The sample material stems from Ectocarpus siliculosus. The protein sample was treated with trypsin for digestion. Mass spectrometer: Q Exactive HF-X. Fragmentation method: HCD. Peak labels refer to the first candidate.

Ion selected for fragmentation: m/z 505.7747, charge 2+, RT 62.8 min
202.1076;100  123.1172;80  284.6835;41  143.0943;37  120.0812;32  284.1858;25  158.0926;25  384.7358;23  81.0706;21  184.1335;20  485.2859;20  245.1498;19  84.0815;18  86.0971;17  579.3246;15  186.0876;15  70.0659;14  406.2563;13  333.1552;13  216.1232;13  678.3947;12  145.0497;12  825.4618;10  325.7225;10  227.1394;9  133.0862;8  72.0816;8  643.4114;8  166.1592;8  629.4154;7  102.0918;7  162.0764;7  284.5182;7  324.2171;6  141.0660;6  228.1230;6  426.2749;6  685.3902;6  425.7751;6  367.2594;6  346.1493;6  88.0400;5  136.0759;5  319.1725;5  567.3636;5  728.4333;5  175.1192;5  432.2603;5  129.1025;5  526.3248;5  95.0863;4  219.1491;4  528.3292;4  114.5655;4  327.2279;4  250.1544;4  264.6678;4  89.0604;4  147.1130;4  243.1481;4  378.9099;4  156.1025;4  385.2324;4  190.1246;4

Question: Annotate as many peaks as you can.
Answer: 72.0816 (V immonium), 86.0971 (L/I immonium), 120.0812 (F immonium), 158.0926 (a(2)), 175.1192 (y(1)), 186.0876 (b(2)), 319.1725 (y(3)), 333.1552 (b(3)), 432.2603 (y(4)), 579.3246 (y(5)), 678.3947 (y(6)), 825.4618 (y(7))

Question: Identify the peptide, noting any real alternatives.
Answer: NAFVFLGSR (firm, 99%)

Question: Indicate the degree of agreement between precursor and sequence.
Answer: Using the theoretical m/z of 505.7745, one obtains an error of +0.3 ppm.